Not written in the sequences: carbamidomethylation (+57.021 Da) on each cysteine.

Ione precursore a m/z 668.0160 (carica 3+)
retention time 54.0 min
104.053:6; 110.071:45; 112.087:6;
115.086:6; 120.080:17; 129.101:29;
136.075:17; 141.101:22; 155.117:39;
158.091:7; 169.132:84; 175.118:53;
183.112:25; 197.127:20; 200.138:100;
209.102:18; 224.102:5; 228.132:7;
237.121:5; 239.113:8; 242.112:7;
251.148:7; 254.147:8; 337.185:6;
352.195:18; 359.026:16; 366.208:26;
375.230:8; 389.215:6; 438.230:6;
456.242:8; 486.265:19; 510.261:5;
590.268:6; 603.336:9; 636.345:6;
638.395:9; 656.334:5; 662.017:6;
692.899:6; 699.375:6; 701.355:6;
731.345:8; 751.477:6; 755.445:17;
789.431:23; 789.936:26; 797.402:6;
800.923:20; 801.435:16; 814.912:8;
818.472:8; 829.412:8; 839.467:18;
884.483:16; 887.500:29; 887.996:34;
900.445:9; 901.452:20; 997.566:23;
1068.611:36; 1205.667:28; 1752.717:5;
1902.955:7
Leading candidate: MNRSELVAALADRAEVTR [strong]
Mods: none | Explained intensity: 19% | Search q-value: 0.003 | Taxon: Streptomyces coelicolor
Ion assignments: 175.118 (y1), 375.230 (y3), 366.208 (y6 2+), 636.345 (y12 2+), 692.899 (y13 2+), 800.923 (y15 2+), 731.345 (b6), 901.452 (b8), 158.091 (y1-NH3), 486.265 (y4-H2O), 829.412 (y7-NH3), 900.445 (y8-NH3), 662.017 (precursor-H2O 3+), 104.053 (imm. M), 112.087 (imm. R-NH3)
Likely interfering peptide: NIPVGTTIHAIELRPGGGAK [z=3] - 228.132 (b2), 755.445 (y8), 884.483 (y9), 997.566 (y10), 1068.611 (y11), 1205.667 (y12)

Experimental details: The biological source of the sample is Streptomyces coelicolor A3(2). Proteins were proteolysed with trypsin. Fragmentation was carried out by HCD, with Q Exactive as the instrument.